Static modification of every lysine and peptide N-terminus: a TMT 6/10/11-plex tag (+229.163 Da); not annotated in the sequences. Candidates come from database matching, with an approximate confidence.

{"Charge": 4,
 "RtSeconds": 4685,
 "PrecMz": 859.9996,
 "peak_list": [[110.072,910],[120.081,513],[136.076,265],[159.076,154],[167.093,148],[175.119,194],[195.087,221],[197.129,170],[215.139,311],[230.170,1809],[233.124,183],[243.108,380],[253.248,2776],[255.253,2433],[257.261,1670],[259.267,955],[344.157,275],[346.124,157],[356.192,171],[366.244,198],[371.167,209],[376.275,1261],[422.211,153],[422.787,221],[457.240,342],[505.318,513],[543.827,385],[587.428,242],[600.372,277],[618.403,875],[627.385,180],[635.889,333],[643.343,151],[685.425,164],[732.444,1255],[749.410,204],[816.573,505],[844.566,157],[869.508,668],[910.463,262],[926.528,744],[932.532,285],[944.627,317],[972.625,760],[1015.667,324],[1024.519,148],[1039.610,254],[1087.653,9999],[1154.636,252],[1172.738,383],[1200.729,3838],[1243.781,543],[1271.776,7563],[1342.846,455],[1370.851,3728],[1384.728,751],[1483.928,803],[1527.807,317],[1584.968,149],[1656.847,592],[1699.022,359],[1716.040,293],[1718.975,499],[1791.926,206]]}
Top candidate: KSGLQDLAVLTGGQLITEDLGHNLEK [0.99]
Modified residues: only the fixed ones | Formula: C143[13C]12H261N36[15N]3O47 | Calculated monoisotopic mass: 3435.9546 Da | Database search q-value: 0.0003 | Source protein: Chaperonin CPN60-2, mitochondrial (KIW84_064624, A0A9D5ABC0) | Taxon: Pisum sativum | Neutral mass: 3435.969 Da | Residues whose order the peaks leave open: S2-G3, Q14-L15, T17-E18
Annotated peaks:
Imm-H: 110.072
internal TG: 159.076
internal GH-CO: 167.093
internal GH: 195.087
internal LT-H2O: 197.129
internal LT: 215.139
tag ion: 230.170
internal GGQ: 243.108
internal TGGQ: 344.157
internal TED: 346.124
internal GGQL: 356.192
b3++: 366.244
y1+: 376.275
b4++: 422.787
y2+: 505.318
b1+: 587.428
y3+: 618.403
b8-H2O++: 627.385
y4+: 732.444
y11++: 749.410
a4+: 816.573
b4+: 844.566
y5+: 869.508
y6+: 926.528
a5+: 944.627
b5+: 972.625
y7+: 1039.610
b6+: 1087.653
y8+: 1154.636
a7+: 1172.738
b7+: 1200.729
a8+: 1243.781
b8+: 1271.776
a9+: 1342.846
b9+: 1370.851
y10+: 1384.728
b10+: 1483.928
b11+: 1584.968
b13+: 1699.022
p++: 1718.975

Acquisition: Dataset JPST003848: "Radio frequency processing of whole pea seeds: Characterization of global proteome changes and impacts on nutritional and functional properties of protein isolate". In terms of species, the sample is from Lathyrus oleraceus subsp. oleraceus. Conditions of this sample: material: seed protein isolate. Digested with trypsin. Instrument = Q Exactive.